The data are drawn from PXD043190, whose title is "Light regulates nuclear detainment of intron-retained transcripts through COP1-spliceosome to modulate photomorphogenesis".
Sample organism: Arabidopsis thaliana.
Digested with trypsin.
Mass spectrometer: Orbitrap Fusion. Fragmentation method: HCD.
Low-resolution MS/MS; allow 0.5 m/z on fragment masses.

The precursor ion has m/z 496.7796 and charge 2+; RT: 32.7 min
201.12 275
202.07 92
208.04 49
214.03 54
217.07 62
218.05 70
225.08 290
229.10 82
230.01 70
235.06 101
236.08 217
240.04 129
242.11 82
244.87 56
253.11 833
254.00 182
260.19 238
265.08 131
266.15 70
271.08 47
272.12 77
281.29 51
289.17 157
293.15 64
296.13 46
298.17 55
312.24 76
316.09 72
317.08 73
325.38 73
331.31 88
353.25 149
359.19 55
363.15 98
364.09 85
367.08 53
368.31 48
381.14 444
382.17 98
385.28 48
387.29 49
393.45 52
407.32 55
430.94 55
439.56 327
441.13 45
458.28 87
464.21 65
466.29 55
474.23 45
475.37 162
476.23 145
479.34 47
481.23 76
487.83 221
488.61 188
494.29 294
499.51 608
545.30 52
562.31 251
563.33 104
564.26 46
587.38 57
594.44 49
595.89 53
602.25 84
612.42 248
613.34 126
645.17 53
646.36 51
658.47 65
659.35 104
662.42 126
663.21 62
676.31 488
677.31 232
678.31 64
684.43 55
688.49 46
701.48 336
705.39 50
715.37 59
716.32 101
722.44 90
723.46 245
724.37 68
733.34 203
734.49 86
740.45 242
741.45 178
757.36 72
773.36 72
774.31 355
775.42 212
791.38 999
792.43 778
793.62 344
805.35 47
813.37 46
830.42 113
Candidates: {"DHQLPAALK": "99%"}
Error: -0.4 ppm | Explained intensity: 37% | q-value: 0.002 | Neutral mass: 991.545 Da | Cleavage: one end was not made by the enzyme | Residues whose order the peaks leave open: P5-A6, L8-K9
Peak labels: a2 225.08; b2-H2O 235.06; b2 253.11; y2 260.19; y3 331.31; a3 353.25; b3-H2O 363.15; b3 381.14; b3 iso1 382.17; y4-NH3 385.28; y8²⁺ 439.56; a4 466.29; p-H2O²⁺ 487.83; b4 494.29; y5 499.51; y6 612.42; y6 iso1 613.34; b6 662.42; a7 705.39; b7-H2O 715.37; b7-NH3 716.32; y7-NH3 723.46; y7-NH3 iso1 724.37; b7 733.34; b7 iso1 734.49; y7 740.45